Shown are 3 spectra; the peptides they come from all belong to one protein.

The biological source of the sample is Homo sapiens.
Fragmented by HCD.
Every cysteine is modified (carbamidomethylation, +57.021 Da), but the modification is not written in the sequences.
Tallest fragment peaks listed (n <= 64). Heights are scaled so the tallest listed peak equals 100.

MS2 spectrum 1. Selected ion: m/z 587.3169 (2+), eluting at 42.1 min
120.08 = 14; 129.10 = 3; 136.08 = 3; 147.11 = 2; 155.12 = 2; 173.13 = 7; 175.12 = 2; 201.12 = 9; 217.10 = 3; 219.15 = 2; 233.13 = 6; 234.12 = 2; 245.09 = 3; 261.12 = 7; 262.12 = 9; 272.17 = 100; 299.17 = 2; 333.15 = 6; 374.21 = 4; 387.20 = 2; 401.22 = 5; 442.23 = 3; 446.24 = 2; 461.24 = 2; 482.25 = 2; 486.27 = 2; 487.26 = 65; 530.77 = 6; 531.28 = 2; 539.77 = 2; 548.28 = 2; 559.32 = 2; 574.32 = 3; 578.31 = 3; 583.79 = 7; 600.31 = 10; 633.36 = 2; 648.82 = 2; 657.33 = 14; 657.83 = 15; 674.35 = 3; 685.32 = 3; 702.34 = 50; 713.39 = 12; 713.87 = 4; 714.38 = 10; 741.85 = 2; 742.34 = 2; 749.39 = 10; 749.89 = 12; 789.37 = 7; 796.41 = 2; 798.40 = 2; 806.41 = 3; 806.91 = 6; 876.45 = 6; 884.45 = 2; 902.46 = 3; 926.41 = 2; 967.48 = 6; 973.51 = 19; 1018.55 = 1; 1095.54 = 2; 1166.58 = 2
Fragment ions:
272.17	y2
487.26	y8^2
702.34	internal PYLNVD
973.51	y8
713.39	y6
600.31	y5
201.12	b2
173.13	a2
261.12	internal PY
233.13	internal PY-CO
530.77	y9^2
876.45	y7
374.21	internal PYL
902.46	b8
578.31	precursor-H2O^2
136.08	Y immonium
442.23	internal LNVD
574.32	b5
461.24	b4
175.12	y1
884.45	b8-H2O
486.27	y4
387.20	y3
Peptide call: LSPYLNVDPR 99%

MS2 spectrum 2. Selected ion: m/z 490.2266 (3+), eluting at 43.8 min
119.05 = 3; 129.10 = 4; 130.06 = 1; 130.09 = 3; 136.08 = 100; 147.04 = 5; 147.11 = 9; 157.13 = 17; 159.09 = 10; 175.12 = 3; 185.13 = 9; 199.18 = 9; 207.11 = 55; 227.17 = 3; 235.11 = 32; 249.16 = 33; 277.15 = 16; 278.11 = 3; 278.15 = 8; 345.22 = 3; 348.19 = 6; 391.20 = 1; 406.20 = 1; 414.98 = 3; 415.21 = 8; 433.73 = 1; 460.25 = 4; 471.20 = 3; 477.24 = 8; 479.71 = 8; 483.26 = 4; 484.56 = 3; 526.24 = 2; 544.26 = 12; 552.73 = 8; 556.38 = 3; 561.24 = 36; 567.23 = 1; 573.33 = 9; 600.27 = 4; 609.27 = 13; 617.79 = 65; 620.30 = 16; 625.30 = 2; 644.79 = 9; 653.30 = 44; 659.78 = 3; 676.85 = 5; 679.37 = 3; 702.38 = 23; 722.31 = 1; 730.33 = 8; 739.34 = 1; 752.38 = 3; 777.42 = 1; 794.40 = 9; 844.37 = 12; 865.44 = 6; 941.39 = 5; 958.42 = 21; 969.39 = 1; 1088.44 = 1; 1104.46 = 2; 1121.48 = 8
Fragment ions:
136.08	Y immonium
617.79	y9^2
207.11	a2
653.30	y10^2
561.24	y8^2
249.16	internal LY-CO
235.11	b2
958.42	y7
157.13	internal AL-CO
277.15	internal LY
609.27	y9-NH3^2
544.26	y4
844.37	y6
159.09	W immonium
644.79	y10-NH3^2
185.13	internal AL
147.11	y1
278.15	y2
730.33	y5
479.71	y7^2
1121.48	y8
552.73	y8-NH3^2
415.21	y3
348.19	b3
941.39	y7-NH3
129.10	y1-H2O
278.11	internal YN
484.56	precursor-NH3^3
471.20	y7-NH3^2
130.09	y1-NH3
625.30	b5
526.24	y4-H2O
1104.46	y8-NH3
739.34	b6
391.20	internal LYN
567.23	internal NWEH
722.31	b6-NH3
Peptide call: YALYNNWEHMK 99%

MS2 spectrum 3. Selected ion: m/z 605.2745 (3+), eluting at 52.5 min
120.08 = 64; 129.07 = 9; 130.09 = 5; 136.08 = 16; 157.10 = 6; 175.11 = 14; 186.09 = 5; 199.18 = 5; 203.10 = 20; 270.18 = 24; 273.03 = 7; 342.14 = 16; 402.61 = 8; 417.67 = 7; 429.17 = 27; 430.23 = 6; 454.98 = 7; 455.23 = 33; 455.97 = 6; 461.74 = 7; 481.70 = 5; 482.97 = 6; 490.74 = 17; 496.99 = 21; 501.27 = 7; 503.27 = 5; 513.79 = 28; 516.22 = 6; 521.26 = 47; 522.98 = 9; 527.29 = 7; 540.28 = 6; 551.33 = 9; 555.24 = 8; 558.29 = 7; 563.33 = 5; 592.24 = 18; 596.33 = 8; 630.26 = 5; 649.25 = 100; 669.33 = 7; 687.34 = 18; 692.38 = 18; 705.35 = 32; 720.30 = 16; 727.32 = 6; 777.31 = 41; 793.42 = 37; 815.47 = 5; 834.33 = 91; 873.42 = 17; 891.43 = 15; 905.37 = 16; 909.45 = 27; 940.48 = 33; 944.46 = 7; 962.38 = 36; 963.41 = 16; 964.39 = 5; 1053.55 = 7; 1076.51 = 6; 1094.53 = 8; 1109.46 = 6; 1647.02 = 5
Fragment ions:
649.25	y6
834.33	y9
120.08	F immonium
777.31	y8
705.35	b8
909.45	b10
429.17	y4
203.10	b2
592.24	y5
687.34	b8-H2O
342.14	y3
905.37	y10
136.08	Y immonium
720.30	y7
891.43	b10-H2O
175.11	a2
129.07	internal AG
1094.53	b13
555.24	y12^2
558.29	b7
501.27	b6
417.67	y9^2
1109.46	y12
1076.51	b13-H2O
430.23	b5
540.28	b7-H2O
186.09	internal GAG
481.70	y11^2
Peptide call: TTGGLAGFFGAGGAGYSHAD 99%

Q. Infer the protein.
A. Mitochondrial import inner membrane translocase subunit Tim23 (TIMM23, O14925).

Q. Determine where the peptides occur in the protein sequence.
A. TTGGLAGFFGAGGAGYSHAD (11-30), LSPYLNVDPR (42-51), YALYNNWEHMK (191-201).

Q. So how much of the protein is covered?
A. Covered: 41 of 209 residues = 20%.